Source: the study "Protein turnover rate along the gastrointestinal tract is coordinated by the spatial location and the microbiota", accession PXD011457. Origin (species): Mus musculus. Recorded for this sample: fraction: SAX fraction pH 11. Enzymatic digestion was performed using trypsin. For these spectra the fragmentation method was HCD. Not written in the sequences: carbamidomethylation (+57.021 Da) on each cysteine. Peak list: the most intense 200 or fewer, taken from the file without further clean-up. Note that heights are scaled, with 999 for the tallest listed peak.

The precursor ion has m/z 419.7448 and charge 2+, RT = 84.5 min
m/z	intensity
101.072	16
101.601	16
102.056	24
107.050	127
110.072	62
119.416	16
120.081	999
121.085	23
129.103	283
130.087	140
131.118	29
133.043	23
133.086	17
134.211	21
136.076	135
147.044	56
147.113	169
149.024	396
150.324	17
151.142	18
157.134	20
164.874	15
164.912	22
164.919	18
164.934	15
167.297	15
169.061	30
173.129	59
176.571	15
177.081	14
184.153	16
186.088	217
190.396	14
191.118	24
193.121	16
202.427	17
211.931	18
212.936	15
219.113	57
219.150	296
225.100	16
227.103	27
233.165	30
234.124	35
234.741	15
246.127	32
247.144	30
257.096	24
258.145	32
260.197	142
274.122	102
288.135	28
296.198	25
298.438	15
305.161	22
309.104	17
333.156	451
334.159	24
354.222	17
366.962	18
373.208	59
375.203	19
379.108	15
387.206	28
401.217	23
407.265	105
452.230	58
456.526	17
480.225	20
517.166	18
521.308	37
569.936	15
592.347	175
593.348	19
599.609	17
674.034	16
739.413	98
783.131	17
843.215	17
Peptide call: VFANFLK (0.99)
Chemical formula: C42H63N9O9 | Theoretical neutral mass: 837.4749 Da | Mass error: +0.2 ppm | Share of listed intensity explained: 62% | Bonds covered: 6 of 6 | Protein's organism: Mus musculus
Fragment assignments: 147.113: y1, 260.197: y2, 407.265: y3, 521.308: y4, 592.347: y5, 739.413: y6, 247.144: b2, 129.103: y1-H2O, 130.087: y1-NH3, 219.150: a2, 186.088: internal-AN, 191.118: internal-FA-CO, 219.113: internal-FA, 333.156: internal-FAN, 375.203: internal-NFL, 480.225: internal-FANF, 120.081: immonium F, 121.085: immonium F M+1, 334.159: internal-FAN M+1, 593.348: y5 M+1